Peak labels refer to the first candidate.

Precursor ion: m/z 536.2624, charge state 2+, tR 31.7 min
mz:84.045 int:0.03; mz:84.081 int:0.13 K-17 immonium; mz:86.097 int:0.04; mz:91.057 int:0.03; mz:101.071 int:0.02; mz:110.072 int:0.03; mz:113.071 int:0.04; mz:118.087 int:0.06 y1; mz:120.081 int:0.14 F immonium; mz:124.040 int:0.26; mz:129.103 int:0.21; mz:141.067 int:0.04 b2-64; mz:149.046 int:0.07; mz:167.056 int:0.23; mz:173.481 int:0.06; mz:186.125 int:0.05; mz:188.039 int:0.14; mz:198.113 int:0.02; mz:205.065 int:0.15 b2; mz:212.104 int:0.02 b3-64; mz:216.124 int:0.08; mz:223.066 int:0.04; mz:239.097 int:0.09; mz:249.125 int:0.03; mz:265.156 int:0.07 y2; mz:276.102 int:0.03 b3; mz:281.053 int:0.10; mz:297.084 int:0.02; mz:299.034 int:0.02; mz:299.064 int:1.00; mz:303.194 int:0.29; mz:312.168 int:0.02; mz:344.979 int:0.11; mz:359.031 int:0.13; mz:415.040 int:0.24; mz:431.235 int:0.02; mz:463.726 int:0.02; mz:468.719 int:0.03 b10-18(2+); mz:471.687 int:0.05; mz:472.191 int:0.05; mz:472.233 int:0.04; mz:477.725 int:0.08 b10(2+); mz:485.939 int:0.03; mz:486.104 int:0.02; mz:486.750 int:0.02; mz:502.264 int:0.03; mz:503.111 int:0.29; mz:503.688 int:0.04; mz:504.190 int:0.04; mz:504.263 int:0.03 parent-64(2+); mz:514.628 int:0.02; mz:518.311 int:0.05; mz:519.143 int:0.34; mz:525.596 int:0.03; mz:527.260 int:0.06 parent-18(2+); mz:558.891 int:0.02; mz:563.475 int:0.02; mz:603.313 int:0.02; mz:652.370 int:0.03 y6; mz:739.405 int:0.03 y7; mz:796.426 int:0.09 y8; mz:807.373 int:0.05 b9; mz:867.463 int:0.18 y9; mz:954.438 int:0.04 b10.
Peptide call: GM(ox)AGSGKTTFV
Posterior probability: 99%
Mods: oxidation on M2
Calculated mass: 1070.5066 Da
Matched intensity: 22%
Cleavages seen: 6 of 10
Protein match: GPN-loop GTPase 1 (GPN1, Q9HCN4)
Taxon: Homo sapiens
Measured neutral mass: 1070.510 Da

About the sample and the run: Taxon: Homo sapiens. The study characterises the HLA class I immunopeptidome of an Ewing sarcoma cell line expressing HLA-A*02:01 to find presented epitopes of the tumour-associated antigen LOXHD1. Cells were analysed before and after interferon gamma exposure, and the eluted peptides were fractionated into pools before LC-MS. Conditions of this sample: run type: fraction series; strain: SK-N-MC expressing HLA-A*02:01; material: cells; health: Ewing sarcoma; treatment: interferon gamma; dose: 100 IU/mL; time: 24 h; extract: HLA class I peptides (bb7.2 immunoprecipitation); fraction: 5. Sample preparation did not include digestion with a protease. Peptides were fragmented with HCD and the spectra were recorded on Orbitrap Fusion.